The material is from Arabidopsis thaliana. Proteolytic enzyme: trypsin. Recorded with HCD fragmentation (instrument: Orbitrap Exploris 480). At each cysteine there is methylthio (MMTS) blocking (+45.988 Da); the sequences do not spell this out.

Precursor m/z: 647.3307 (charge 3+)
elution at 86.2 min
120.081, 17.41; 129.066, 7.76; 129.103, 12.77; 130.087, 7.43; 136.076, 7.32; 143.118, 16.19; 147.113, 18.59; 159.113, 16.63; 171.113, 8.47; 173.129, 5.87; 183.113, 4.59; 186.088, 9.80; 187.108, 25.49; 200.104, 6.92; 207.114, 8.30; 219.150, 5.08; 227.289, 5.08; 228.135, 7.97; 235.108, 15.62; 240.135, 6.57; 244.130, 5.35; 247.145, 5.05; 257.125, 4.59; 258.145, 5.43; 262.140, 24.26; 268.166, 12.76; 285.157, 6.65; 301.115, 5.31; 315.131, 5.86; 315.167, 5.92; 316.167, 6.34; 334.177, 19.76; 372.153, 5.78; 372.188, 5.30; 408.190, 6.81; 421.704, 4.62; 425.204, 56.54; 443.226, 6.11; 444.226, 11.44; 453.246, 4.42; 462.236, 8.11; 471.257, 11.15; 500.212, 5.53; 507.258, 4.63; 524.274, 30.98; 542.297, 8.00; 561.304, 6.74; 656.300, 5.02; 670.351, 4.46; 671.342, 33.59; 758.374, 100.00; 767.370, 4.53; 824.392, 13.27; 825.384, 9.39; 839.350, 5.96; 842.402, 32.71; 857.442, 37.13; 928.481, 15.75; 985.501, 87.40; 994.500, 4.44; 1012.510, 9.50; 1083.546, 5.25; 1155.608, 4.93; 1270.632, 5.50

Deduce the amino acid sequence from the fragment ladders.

Charge 3+ and m/z 647.3307 put the neutral mass of the precursor at 1938.970 Da.

From a start of water plus a proton (19.018), the y ions read from the C-terminal end:
y1 147.113: +128.095 = K
y2 262.140: +115.027 = D
y3 425.204: +163.064 = Y
y4 524.274: +99.070 = V
y5 671.342: +147.068 = F
y6 758.374: +87.032 = S
y7 857.442: +99.068 = V
y8 928.481: +71.039 = A
y9 985.501: +57.020 = G
y11 1155.608: +170.107 = a gap, perhaps A + V, or G + L/I
y12 1270.632: +115.024 = D
Mass difference, last y ion to MH+: 669.35 = an open gap

Start at 1.007 (a proton) and follow the b series from the N-terminus:
b2 187.108: +186.101 = a gap, perhaps S + V
b ion 471.257: +284.149 = a gap, perhaps Q + R
b ion 542.297: +71.040 = A
b ion 670.351: +128.054 = Q
b ion 842.402: +172.051 = a gap, perhaps D + G
b ion 1012.510: +170.108 = a gap, perhaps A + V, or G + L/I
b ion 1083.546: +71.036 = A

From b 842.402, y 1155.608 and the neutral mass: 57.03 = G
From b 842.402, y 985.501 and the neutral mass: 113.08 = L/I

Sequence with mass gaps: [186.101][284.149]AQDGLGAVSFVYDK. L is written for L/I.

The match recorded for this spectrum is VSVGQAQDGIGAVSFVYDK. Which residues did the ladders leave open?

186.101 = VS (calculated 186.100)
284.149 = VGQ (calculated 284.148)
The peptide's calculated mass is 1938.969 Da.

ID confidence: near certain, 99%
Annotation: 120.081 is imm(F), 129.066 is GA internal, 129.103 is y1-18, 130.087 is y1-17, 136.076 is imm(Y), 143.118 is GI-28 internal, 147.113 is y1, 159.113 is a2, 171.113 is GI internal, 186.088 is GQ internal, 187.108 is b2, 200.104 is QA internal, 207.114 is SF-28 internal, 219.150 is FV-28 internal, 228.135 is GIG internal, 235.108 is SF internal, 240.135 is AVS-18 internal, 244.130 is y2-18, 247.145 is FV internal, 257.125 is GQA internal, 258.145 is AVS internal, 262.140 is y2, 268.166 is b3-18, 285.157 is VGQ internal, 301.115 is QDG internal, 315.131 is AQD internal, 315.167 is GAVS internal, 316.167 is VSF-18 internal, 334.177 is VSF internal, 372.153 is AQDG internal, 372.188 is SVGQ internal, 425.204 is y3, 453.246 is b5-18, 471.257 is b5, 524.274 is y4, 542.297 is b6, 670.351 is b7, 671.342 is y5, 758.374 is y6, 767.370 is b8-18, 824.392 is b9-18, 842.402 is b9, 857.442 is y7, 928.481 is y8, 985.501 is y9, 994.500 is b11-18, 1012.510 is b11, 1083.546 is b12, 1155.608 is y11, 1270.632 is y12